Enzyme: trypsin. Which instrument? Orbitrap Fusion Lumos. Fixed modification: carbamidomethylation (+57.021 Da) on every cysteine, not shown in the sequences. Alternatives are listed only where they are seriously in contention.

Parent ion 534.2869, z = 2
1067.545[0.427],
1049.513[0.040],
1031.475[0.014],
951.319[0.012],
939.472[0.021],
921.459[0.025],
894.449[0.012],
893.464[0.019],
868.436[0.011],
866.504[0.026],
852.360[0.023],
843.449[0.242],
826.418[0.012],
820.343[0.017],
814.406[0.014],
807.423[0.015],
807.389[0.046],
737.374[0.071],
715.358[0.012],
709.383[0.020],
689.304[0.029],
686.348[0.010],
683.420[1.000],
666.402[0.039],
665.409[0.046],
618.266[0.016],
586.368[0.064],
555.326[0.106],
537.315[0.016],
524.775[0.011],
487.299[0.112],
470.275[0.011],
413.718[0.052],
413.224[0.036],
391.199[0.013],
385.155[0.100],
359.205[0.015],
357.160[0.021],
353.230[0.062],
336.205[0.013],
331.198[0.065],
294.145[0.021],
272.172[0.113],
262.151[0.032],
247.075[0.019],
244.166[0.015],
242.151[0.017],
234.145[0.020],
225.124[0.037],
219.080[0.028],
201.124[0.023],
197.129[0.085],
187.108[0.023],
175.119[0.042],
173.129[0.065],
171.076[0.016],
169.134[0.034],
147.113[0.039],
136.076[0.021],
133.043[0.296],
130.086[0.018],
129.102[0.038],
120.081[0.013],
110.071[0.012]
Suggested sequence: (pyro)-QICPVRPSK
Probability correct: 99%
PTMs: cyclisation to pyroglutamate on the N-terminus
Molecular formula: C46H78N14O13S
Monoisotopic mass: 1066.5594 Da
Cleavages seen: 7 of 8
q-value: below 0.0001
Peak assignments:
1067.545[0.427] (?),
1049.513[0.040] (?),
1031.475[0.014] (?),
951.319[0.012] (?),
939.472[0.021] (?),
921.459[0.025] (b8),
894.449[0.012] (?),
893.464[0.019] (a8),
868.436[0.011] (?),
866.504[0.026] (?),
852.360[0.023] (?),
843.449[0.242] (y7),
826.418[0.012] (y7-NH3),
820.343[0.017] (?),
814.406[0.014] (?),
807.423[0.015] (?),
807.389[0.046] (?),
737.374[0.071] (b6),
715.358[0.012] (?),
709.383[0.020] (a6),
689.304[0.029] (?),
686.348[0.010] (?),
683.420[1.000] (y6),
666.402[0.039] (?),
665.409[0.046] (y6-H2O),
618.266[0.016] (?),
586.368[0.064] (y5),
555.326[0.106] (?),
537.315[0.016] (internal-PVRPS),
524.775[0.011] (?),
487.299[0.112] (y4),
470.275[0.011] (y4-NH3),
413.718[0.052] (y7-NH3 2+),
413.224[0.036] (y7-H2O 2+),
391.199[0.013] (?),
385.155[0.100] (b3),
359.205[0.015] (?),
357.160[0.021] (a3),
353.230[0.062] (internal-PVR),
336.205[0.013] (?),
331.198[0.065] (y3),
294.145[0.021] (?),
272.172[0.113] (?),
262.151[0.032] (?),
247.075[0.019] (?),
244.166[0.015] (?),
242.151[0.017] (?),
234.145[0.020] (y2),
225.124[0.037] (b2),
219.080[0.028] (?),
201.124[0.023] (?),
197.129[0.085] (a2),
187.108[0.023] (?),
175.119[0.042] (?),
173.129[0.065] (?),
171.076[0.016] (?),
169.134[0.034] (?),
147.113[0.039] (y1),
136.076[0.021] (?),
133.043[0.296] (Imm-C(cam)),
130.086[0.018] (y1-NH3),
129.102[0.038] (y1-H2O),
120.081[0.013] (?),
110.071[0.012] (?)